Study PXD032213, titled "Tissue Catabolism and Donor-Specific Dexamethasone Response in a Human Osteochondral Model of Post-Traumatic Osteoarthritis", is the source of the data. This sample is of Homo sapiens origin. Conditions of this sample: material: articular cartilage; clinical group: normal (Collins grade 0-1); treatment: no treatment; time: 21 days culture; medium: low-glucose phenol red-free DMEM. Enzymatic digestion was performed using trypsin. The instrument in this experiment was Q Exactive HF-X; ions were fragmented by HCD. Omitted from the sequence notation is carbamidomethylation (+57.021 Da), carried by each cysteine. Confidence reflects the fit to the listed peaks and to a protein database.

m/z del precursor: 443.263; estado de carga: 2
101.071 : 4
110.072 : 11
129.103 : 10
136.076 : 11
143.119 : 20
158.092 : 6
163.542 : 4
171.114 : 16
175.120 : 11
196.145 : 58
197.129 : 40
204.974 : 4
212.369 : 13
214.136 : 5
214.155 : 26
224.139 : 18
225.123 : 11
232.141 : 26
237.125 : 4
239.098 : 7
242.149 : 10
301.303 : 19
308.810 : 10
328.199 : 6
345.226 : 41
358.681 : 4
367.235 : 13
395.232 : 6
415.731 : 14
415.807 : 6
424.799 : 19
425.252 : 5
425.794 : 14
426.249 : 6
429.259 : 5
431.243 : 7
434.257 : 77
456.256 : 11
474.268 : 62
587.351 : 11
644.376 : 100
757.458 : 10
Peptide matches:
* QLGLELGR - 85%
* QIGLELGR - 15%
These differ only by I and L, which have the same mass.
Modifications: none
Calculated monoisotopic mass: 884.5080 Da
Matched intensity: 62%
Cleavages seen: 7 of 7
Identified fragments, taking the likeliest candidate:
m/z 101.071: a1+
m/z 143.119: LG-CO internal
m/z 158.092: y1-NH3+
m/z 171.114: LG internal
m/z 175.120: y1+
m/z 214.155: a2+
m/z 224.139: b2-H2O+
m/z 225.123: b2-NH3+
m/z 232.141: y2+
m/z 242.149: b2+
m/z 328.199: y3-NH3+
m/z 345.226: y3+
m/z 395.232: b4-NH3+
m/z 434.257: p-H2O++
m/z 456.256: y4-H2O+
m/z 474.268: y4+
m/z 587.351: y5+
m/z 644.376: y6+
m/z 757.458: y7+